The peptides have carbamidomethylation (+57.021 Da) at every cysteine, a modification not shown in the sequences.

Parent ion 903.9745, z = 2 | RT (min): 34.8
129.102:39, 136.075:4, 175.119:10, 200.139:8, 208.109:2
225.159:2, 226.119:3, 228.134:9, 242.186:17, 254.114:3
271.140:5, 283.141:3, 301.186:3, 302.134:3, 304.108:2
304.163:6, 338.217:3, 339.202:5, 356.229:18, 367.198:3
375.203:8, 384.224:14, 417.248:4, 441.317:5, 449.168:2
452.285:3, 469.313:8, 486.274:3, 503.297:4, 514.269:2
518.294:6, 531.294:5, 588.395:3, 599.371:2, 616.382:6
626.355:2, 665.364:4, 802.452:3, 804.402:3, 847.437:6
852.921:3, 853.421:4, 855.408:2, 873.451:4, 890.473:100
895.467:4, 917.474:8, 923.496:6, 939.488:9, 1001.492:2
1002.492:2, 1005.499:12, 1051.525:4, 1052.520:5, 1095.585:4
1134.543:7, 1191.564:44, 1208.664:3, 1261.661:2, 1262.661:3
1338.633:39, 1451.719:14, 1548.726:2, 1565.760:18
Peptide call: LKNLFGEDPQFTIER [confident, 99%]
Molecular formula: C82H127N21O25 | Monoisotopic mass: 1805.9312 Da | Error: +1.8 ppm | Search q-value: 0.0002
Matched peaks:
129.102:39 [?], 136.075:4 [?], 175.119:10 [y1], 200.139:8 [int(NL-CO)], 208.109:2 [?]
225.159:2 [b2-NH3], 226.119:3 [int(PQ)], 228.134:9 [int(NL)], 242.186:17 [b2], 254.114:3 [?]
271.140:5 [?], 283.141:3 [?], 301.186:3 [?], 302.134:3 [?], 304.108:2 [?]
304.163:6 [y2], 338.217:3 [b3-H2O], 339.202:5 [b3-NH3], 356.229:18 [b3], 367.198:3 [?]
375.203:8 [int(NLF)], 384.224:14 [?], 417.248:4 [y3], 441.317:5 [a4], 449.168:2 [int(FGED)]
452.285:3 [b4-NH3], 469.313:8 [b4], 486.274:3 [?], 503.297:4 [int(KNLF)], 514.269:2 [?]
518.294:6 [y4], 531.294:5 [?], 588.395:3 [?], 599.371:2 [?], 616.382:6 [b5]
626.355:2 [?], 665.364:4 [y5], 802.452:3 [b7], 804.402:3 [?], 847.437:6 [y14++]
852.921:3 [?], 853.421:4 [?], 855.408:2 [?], 873.451:4 [y7-NH3], 890.473:100 [y7]
895.467:4 [parent-NH3++], 917.474:8 [b8], 923.496:6 [?], 939.488:9 [?], 1001.492:2 [?]
1002.492:2 [?], 1005.499:12 [y8], 1051.525:4 [?], 1052.520:5 [?], 1095.585:4 [?]
1134.543:7 [y9], 1191.564:44 [y10], 1208.664:3 [?], 1261.661:2 [?], 1262.661:3 [?]
1338.633:39 [y11], 1451.719:14 [y12], 1548.726:2 [y13-NH3], 1565.760:18 [y13]

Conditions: Sample origin: Pocillopora acuta. Recorded for this sample: material: whole larvae (pool of 10); time: planula larva. The proteins were cleaved with trypsin. MS instrument: Q Exactive HF | fragmentation: HCD.